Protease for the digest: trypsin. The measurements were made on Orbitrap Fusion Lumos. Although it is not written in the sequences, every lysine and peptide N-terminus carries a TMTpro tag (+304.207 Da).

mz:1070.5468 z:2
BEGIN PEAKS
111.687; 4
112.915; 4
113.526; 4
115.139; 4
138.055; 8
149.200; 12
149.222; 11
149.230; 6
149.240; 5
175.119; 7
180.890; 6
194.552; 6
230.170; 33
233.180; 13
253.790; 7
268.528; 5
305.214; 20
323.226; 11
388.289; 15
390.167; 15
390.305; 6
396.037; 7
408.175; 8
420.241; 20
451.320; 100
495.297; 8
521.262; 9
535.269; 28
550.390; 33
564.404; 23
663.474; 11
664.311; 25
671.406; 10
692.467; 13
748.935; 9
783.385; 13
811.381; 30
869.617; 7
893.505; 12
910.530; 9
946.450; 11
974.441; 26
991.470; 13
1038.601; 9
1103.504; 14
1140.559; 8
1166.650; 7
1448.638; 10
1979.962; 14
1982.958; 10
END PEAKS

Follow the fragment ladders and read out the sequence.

The 2+ precursor at m/z 1070.5468 corresponds to a neutral mass of 2139.079 Da.

y series from the C-terminal end, starting value H2O + H+ (19.018):
y1 451.320: +432.302 = K(+304.21)
y2 564.404: +113.084 = L/I
y3 692.467: +128.063 = Q
y? 910.530: +218.063 = a gap that could be A + M(+15.99), or M + S
y? 1038.601: +128.071 = Q
y? 1166.650: +128.049 = Q
The whole peptide (MH+) lies 973.44 above the last y ion, matching unidentified residues

b series | from N-terminus | start H+ (1.007):
b1 420.241: +419.234 = D with the terminal +304.21
b2 535.269: +115.028 = D
b3 664.311: +129.042 = E
b4 811.381: +147.070 = F
b5 974.441: +163.060 = Y
b? 1448.638: +474.197 = unidentified residues
Whole peptide (MH+, less water) minus the last b ion: 673.44 = unidentified residues

Together the steps give DDEFYQQ[218.063]QLK, with each open stretch written as its mass. Read L as L or I.

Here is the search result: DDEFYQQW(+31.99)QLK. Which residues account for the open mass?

The gap of 218.063 is W(+31.99), calculated 218.069.
The whole peptide comes to 2139.077 Da, against 2139.079 measured.

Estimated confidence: good
What each peak is: y1 = 451.320, y2 = 564.404, y3 = 692.467, y4 = 910.530, y5 = 1038.601, y6 = 1166.650, b1 = 420.241, b2 = 535.269, b3 = 664.311, b4 = 811.381, b5 = 974.441, b8 = 1448.638, y4-NH3 = 893.505, a4 = 783.385, a5 = 946.450, tag ion = 305.214